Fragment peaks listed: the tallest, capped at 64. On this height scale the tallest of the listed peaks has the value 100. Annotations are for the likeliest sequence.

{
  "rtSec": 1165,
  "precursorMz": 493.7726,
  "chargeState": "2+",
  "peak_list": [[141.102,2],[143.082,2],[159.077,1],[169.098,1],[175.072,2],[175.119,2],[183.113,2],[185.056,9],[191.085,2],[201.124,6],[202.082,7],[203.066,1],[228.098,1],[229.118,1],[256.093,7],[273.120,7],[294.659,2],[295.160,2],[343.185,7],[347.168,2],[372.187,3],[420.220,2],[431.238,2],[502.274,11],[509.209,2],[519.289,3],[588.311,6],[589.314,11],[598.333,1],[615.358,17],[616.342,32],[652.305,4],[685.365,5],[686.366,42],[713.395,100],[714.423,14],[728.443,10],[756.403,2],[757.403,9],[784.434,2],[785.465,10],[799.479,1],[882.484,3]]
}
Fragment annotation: 175.119 [y1 +R], 431.238 [y3 +QQ], 502.274 [y4 +A], 615.358 [y5 +I], 714.423 [y6 +V], 785.465 [y7 +A], 202.082 [b2 +NS], 273.120 [b3 +A], 372.187 [b4 +V], 598.333 [y5-NH3], 185.056 [b2-NH3], 256.093 [b3-NH3]
Best hit: NSAVIAQQR
Chance of being right: 0.99
Formula: C40H71N15O14; Calculated monoisotopic mass: 985.5305 Da; Mass error: +0.2 ppm; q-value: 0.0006; Organism: Homo sapiens; Observed mass: 985.531 Da
Probable second peptide in the scan: DSAPPSSVAR/2 at m/z 493.75, with 203.066 [b2], 519.289 [y5], 616.342 [y6], 713.395 [y7], 784.434 [y8]

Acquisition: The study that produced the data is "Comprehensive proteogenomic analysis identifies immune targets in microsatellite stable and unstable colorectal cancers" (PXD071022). The sample is from Homo sapiens. The sample: material: primary tumor tissue (colon); clinical group: colorectal adenocarcinoma; extract: HLA class I peptides (W6/32 immunoprecipitation). Digestion enzyme: none used. Instrument of acquisition: Orbitrap Ascend.